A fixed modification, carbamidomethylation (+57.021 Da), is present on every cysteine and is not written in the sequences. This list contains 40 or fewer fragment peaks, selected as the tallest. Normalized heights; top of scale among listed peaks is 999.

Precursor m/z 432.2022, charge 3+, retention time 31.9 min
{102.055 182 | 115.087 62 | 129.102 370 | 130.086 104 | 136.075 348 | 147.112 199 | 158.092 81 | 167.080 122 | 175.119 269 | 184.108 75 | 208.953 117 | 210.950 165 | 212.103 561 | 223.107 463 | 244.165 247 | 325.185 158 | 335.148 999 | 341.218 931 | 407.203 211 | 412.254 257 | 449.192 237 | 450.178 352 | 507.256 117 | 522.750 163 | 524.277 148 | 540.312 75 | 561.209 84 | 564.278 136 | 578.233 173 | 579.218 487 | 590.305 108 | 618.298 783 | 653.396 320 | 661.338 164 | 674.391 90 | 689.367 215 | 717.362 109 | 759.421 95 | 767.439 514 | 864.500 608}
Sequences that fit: {"SYRPNVENCR": "confident, 99%"}
Modified residues: only the fixed ones
Elemental formula: C52H83N19O18S
Precursor error: -2.8 ppm
Explained intensity: 41%
Bonds covered: 7 of 9
Protein: Tektin (Tektin-A, Q9V3M9)
Protein positions: 497-506
Measured neutral mass: 1293.585 Da
Order not fixed by the main ion series: S1-Y2, P4-N5
Matched peaks:
{102.055 182 [immonium E] | 115.087 62 [none] | 129.102 370 [none] | 130.086 104 [none] | 136.075 348 [immonium Y] | 147.112 199 [none] | 158.092 81 [y1-NH3] | 167.080 122 [none] | 175.119 269 [y1] | 184.108 75 [none] | 208.953 117 [none] | 210.950 165 [none] | 212.103 561 [none] | 223.107 463 [a2] | 244.165 247 [none] | 325.185 158 [none] | 335.148 999 [y2] | 341.218 931 [none] | 407.203 211 [b3] | 412.254 257 [none] | 449.192 237 [y3] | 450.178 352 [none] | 507.256 117 [none] | 522.750 163 [y8 2+] | 524.277 148 [none] | 540.312 75 [none] | 561.209 84 [y4-NH3] | 564.278 136 [none] | 578.233 173 [y4] | 579.218 487 [none] | 590.305 108 [a5] | 618.298 783 [b5] | 653.396 320 [none] | 661.338 164 [none] | 674.391 90 [none] | 689.367 215 [a6] | 717.362 109 [b6] | 759.421 95 [none] | 767.439 514 [none] | 864.500 608 [none]}

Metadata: Source species: Drosophila melanogaster. The sample: strain: w1118; material: sperm from seminal vesicles; time: 7 days old; medium: cornmeal medium. The enzyme used for digestion was trypsin. Analysis was carried out on Q Exactive.